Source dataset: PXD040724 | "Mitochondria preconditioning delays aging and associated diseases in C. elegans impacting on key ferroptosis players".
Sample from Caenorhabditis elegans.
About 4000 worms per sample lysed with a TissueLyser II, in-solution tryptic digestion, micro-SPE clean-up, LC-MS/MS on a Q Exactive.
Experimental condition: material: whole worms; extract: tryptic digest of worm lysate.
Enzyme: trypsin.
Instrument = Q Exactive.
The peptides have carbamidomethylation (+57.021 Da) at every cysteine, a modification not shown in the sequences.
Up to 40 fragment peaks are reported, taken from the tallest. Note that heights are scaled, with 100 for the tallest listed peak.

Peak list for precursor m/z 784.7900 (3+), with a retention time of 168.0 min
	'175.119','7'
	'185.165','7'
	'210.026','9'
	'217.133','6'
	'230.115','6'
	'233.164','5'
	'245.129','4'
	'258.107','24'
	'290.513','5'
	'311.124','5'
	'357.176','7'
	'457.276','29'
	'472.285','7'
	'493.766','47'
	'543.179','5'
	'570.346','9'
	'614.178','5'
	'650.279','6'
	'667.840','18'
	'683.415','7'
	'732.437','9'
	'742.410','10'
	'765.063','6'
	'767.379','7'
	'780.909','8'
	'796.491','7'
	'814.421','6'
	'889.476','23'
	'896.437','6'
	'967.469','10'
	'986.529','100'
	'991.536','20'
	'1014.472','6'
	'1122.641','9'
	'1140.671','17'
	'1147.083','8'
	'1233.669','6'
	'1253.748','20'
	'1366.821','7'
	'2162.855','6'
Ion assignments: 457.276 is y5, 742.410 is y8, 889.476 is y9, 986.529 is y10, 493.766 is y10²⁺, 683.415 is b7, 796.491 is b8, 1140.671 is b12, 1253.748 is b13, 1366.821 is b14, 732.437 is b15²⁺, 1122.641 is b12-H2O, 217.133 is PF-CO internal, 245.129 is PF internal
Proposed peptides:
1. GKEGVVIISLGSIIPFGDLPAAAK (strong, 90%)
Modified residues: none
Monoisotopic mass: 2351.3464 Da
Mass error: +0.7 ppm
Protein match: UDP-glucuronosyltransferase (ugt-49, Q17399)
Location: 285-308
Organism: Caenorhabditis elegans
Measured neutral mass: 2351.348 Da
Order taken from the database: G1-I7, S9-S12, G17-L19, P20-K24